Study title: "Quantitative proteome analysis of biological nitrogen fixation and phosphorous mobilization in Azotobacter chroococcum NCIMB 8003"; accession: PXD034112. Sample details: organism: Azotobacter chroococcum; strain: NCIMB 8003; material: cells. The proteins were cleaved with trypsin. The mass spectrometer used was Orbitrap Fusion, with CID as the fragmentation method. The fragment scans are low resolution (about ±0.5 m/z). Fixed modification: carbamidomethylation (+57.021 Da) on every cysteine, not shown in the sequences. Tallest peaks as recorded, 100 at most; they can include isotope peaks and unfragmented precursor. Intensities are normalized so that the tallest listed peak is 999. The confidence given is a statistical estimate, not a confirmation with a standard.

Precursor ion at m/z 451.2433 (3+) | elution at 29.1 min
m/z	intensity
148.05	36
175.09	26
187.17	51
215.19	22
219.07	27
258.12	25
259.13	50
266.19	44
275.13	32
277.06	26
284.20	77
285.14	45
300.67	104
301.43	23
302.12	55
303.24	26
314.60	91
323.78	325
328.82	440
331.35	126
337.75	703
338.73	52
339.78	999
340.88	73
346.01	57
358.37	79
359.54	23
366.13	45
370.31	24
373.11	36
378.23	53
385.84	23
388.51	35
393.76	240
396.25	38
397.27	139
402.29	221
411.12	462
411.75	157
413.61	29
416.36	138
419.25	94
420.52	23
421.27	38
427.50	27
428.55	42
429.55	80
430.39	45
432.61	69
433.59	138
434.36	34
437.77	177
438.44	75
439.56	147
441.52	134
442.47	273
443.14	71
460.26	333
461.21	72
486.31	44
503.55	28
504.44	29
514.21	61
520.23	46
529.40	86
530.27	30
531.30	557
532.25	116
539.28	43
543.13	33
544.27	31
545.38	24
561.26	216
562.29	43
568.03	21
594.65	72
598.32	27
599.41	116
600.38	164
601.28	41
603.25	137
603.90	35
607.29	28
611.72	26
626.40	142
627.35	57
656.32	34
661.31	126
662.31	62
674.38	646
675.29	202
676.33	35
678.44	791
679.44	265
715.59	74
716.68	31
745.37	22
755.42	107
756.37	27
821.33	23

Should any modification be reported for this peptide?
Modifications to report: none.

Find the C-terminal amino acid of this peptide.
K, lysine.

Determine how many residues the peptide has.
12 residues.

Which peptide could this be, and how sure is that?
SRSETLFANAQK (0.99)

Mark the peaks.
275.13 -> y2, 328.82 -> b6-H2O^2, 337.75 -> b6^2, 339.78 -> y6^2, 396.25 -> y7^2, 402.29 -> b7-H2O^2, 411.12 -> b7^2, 437.77 -> b8-H2O^2 or y8-H2O^2, 460.26 -> y4 or b4, 531.30 -> y5, 532.25 -> y5 iso1, 561.26 -> b5, 562.29 -> b5 iso1, 603.25 -> b11^2, 661.31 -> y6-NH3, 662.31 -> y6-NH3 iso1, 674.38 -> b6, 675.29 -> b6 iso1, 678.44 -> y6, 679.44 -> y6 iso1

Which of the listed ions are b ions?
b5, b6, b7 and b11.

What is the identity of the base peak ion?
The peak at m/z 339.78 is assigned to y6^2, which represents the last 6 residues (FANAQK), charge 2+.

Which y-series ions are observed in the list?
y2, y5, y6 and y7.